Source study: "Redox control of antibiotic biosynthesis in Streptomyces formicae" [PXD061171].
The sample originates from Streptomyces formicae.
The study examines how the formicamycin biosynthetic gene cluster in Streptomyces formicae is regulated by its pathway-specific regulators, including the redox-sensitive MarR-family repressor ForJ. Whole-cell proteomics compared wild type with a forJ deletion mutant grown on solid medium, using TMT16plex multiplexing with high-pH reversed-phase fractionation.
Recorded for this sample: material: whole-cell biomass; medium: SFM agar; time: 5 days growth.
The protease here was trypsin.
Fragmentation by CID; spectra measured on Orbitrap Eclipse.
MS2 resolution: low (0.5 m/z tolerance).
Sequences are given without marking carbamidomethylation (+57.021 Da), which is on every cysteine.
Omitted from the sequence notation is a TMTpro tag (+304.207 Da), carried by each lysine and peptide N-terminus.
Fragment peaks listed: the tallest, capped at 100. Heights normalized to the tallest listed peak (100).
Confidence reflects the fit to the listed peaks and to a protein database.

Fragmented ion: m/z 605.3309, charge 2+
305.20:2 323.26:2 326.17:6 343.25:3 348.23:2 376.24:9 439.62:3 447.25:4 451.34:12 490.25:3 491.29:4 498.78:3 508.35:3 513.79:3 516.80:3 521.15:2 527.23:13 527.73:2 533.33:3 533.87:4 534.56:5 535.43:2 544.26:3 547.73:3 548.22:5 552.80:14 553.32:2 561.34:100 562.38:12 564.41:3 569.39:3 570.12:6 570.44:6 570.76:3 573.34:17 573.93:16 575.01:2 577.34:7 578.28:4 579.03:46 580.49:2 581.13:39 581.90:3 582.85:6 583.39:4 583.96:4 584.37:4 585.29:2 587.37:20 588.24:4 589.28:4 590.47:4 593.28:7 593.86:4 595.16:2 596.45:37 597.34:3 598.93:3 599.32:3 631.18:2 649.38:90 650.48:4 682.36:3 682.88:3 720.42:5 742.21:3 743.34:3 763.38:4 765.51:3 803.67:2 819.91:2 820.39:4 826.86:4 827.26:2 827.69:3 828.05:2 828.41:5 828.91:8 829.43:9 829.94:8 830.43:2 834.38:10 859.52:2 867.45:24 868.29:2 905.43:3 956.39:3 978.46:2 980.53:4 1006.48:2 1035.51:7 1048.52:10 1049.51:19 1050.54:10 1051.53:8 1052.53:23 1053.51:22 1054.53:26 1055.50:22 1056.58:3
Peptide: AASDAFPAR, probability 0.99
Chemical formula: C47[13C]7H85N13[15N]2O16; Calculated monoisotopic mass: 1208.6474 Da; Intensity explained: 37%; Backbone bonds with an ion: 6 of 8; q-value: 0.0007; Protein match: Spermidine synthase (KY5_1026c, A0A291Q3J9); Measured neutral mass: 1208.647 Da; Order not shown by the fragments: S3-D4, P7-A8
Fragment ions: y5+ = 561.34; b4+ = 649.38; precursor-H2O++ = 596.45; b6+ = 867.45; y5+ M+1 = 562.38; y8+ = 834.38; b1+ = 376.24; b8+ = 1035.51; y3-NH3+ = 326.17; b5+ = 720.42; b2+ = 447.25; y7+ = 763.38; b4+ M+1 = 650.48; y3+ = 343.25; y5-NH3+ = 544.26; y4+ = 490.25; b6+ M+1 = 868.29; a1+ = 348.23